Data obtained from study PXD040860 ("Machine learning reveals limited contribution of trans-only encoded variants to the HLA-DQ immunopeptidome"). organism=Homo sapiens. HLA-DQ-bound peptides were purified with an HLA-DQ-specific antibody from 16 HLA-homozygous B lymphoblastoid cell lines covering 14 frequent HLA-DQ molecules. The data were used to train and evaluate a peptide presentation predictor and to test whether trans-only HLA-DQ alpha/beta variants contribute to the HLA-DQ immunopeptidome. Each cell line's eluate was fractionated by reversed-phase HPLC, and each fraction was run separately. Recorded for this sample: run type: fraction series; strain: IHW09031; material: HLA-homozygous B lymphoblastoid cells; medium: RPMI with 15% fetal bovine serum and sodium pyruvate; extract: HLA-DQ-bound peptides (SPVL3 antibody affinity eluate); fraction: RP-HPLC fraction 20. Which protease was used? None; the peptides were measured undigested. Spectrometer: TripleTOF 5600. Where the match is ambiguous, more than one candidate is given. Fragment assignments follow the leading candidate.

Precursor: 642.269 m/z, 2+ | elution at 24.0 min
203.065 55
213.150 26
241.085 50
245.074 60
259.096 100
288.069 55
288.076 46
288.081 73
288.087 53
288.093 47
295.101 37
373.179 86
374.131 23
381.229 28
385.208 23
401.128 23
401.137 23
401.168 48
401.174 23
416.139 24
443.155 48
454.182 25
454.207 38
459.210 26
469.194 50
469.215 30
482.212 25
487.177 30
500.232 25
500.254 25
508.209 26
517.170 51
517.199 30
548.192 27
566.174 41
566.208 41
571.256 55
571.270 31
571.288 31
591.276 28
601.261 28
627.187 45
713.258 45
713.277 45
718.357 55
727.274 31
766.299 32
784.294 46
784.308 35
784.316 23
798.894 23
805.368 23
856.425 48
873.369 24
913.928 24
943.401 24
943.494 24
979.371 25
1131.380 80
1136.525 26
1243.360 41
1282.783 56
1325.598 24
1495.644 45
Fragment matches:
y6 713.26
y7 +A 784.29
b3 +DGD 288.08
b4 +L 401.17
b5 +V 500.23
b6 +A 571.27
b8 +FS 805.37
y2-H2O 259.10
int(GDLV) 385.21
Interpretation: DGDLVAFSSDEE
Estimated confidence: 99%
Mods: none
Elemental formula: C53H78N12O25
Intensity explained: 17%
Backbone bonds with an ion: 5 of 11
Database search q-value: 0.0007
Species: Homo sapiens
Precursor neutral mass: 1282.523 Da